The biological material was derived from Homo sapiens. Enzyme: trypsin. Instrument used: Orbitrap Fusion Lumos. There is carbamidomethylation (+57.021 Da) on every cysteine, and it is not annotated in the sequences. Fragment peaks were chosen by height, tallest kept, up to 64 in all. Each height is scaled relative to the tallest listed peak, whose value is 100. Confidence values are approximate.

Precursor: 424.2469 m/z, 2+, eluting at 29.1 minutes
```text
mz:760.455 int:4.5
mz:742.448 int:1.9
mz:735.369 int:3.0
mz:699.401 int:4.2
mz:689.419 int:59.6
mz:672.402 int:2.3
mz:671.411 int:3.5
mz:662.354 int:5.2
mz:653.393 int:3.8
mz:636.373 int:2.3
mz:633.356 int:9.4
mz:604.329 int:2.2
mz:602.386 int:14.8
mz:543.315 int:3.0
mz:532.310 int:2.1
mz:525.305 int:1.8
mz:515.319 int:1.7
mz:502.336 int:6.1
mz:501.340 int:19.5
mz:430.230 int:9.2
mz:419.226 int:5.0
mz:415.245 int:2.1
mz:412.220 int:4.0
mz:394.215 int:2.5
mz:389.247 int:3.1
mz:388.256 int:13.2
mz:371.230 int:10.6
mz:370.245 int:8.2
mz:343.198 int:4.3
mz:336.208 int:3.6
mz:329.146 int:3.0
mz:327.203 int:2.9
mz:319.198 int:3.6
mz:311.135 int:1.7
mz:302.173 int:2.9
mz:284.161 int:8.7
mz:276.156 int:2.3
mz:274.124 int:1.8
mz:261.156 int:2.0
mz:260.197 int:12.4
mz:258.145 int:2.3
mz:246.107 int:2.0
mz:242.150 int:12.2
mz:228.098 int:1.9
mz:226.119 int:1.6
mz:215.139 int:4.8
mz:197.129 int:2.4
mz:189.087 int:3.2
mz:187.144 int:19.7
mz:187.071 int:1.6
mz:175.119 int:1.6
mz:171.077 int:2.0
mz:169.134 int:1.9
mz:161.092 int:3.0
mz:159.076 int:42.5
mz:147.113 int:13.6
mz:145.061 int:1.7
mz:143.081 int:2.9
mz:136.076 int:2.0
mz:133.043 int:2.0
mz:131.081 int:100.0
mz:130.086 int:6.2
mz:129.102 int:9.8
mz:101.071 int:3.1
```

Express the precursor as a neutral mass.
846.479 Da, where the mass equals 2 times (m/z − 1.00728).

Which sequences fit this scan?
SASTIQLK, probability 0.99

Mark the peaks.
imm. Q (101.071); y1-H2O (129.102); y1-NH3 (130.086); a2 (131.081); y1 (147.113); b2 (159.076); internal ST-CO (161.092); internal ST-H2O (171.077); internal TI-CO (187.144); internal ST (189.087); internal TI-H2O (197.129); internal TI (215.139); b3-H2O (228.098); internal IQ (242.150); b3 (246.107); y2 (260.197); internal STI-H2O (284.161); internal STI (302.173); b4-H2O (329.146); y6-H2O²⁺ (336.208); internal TIQ (343.198); y3-H2O (370.245); y3-NH3 (371.230); y3 (388.256); p-H2O²⁺ (415.245); internal STIQ (430.230); y4 (501.340); y5 (602.386); y6-H2O (671.411); y6 (689.419); y7-H2O (742.448); y7 (760.455)

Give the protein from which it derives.
Zinc transporter ZIP12 (SLC39A12, Q504Y0), residues 505 to 512.